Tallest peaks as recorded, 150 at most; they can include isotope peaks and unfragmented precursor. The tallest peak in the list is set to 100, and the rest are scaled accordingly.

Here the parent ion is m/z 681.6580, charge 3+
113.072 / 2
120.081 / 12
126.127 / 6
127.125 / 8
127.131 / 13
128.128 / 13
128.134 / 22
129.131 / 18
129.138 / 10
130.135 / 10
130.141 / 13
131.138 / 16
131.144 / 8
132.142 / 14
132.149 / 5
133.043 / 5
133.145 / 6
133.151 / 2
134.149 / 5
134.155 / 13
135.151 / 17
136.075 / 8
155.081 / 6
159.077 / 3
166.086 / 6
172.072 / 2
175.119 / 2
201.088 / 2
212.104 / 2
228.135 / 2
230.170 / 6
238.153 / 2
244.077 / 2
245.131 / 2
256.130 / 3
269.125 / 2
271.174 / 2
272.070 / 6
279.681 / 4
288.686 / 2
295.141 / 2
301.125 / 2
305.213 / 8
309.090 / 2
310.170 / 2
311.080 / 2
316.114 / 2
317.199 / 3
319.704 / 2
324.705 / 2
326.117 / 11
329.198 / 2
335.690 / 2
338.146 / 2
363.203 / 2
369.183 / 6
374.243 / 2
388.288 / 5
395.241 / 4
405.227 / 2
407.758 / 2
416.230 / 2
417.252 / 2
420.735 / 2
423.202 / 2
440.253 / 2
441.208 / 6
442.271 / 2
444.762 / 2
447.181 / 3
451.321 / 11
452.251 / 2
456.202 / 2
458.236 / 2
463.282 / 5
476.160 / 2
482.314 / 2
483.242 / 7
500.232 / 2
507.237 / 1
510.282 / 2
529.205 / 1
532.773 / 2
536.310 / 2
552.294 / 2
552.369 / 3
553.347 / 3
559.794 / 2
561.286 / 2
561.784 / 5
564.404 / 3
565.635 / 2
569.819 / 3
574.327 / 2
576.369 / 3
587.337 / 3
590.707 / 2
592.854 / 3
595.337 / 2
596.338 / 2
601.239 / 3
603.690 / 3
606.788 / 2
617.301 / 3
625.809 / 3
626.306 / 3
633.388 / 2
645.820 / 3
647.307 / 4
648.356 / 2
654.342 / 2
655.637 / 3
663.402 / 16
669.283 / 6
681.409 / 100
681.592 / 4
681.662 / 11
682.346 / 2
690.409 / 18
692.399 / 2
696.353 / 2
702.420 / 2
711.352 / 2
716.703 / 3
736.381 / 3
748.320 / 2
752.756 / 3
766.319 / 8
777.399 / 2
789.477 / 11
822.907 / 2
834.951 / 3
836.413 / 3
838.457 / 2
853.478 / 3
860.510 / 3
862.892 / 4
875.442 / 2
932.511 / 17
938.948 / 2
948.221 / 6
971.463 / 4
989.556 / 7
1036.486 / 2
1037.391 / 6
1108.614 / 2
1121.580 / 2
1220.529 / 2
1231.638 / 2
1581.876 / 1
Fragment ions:
- y(1) +F, 166.086
- y(2) +C[+57.0215], 326.117
- y(7), 766.319
- b(2) +[+304.2071]-GT, 463.282
- b(3) +L, 576.369
- b(4) +G, 633.388
- b(5) +G, 690.409
- b(6) +V, 789.477
- b(7) +A, 860.510
- b(8) +E, 989.556
- y(9)-NH3, 1037.391
- internal-LGG, 228.135
- internal-PGT, 256.130
- internal-PGTGQ, 441.208
- internal-PGTGQC[+57.0215], 601.239
- imm(F), 120.081
- imm(C(cam)), 133.043
- whole tag, 305.213
- reporter, 126.127
- reporter, 127.125
- reporter, 127.131
- reporter, 128.128
- reporter, 128.134
- reporter, 129.131
- reporter, 129.138
- reporter, 130.135
- reporter, 130.141
- reporter, 131.138
- reporter, 131.144
- reporter, 132.142
- reporter, 132.149
- reporter, 133.145
- reporter, 133.151
- reporter, 134.149
- reporter, 134.155
- reporter, 135.151
Rank 1: [+304.2071]-GTLGGVAEC[+57.0215]QPGTGQC[+57.0215]F
Posterior probability: 99%
Modifications: a TMTpro tag on the N-terminus, carbamidomethylation on C9 and carbamidomethylation on C16; Molecular formula: C79[13C]7H136N22[15N]2O29S2; Calculated monoisotopic mass: 2041.9522 Da; Error: -0.0 ppm; From protein: Laminin subunit alpha-5 (LAMA5, O15230); Residues: 782-798; Taxon: Homo sapiens; Peptide ends: one end was not made by the enzyme; Stretches of unproven order: G1-T2, C9-Q10, P11-Q15

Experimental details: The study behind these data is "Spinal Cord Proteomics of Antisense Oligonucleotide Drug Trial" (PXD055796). The specimen is from Homo sapiens. Conditions of this sample: run type: fraction series; material: spinal cord tissue; extract: high-pH reversed-phase peptide fraction; fraction: 62. Digestion protease: trypsin. Measured on Orbitrap Astral (HCD).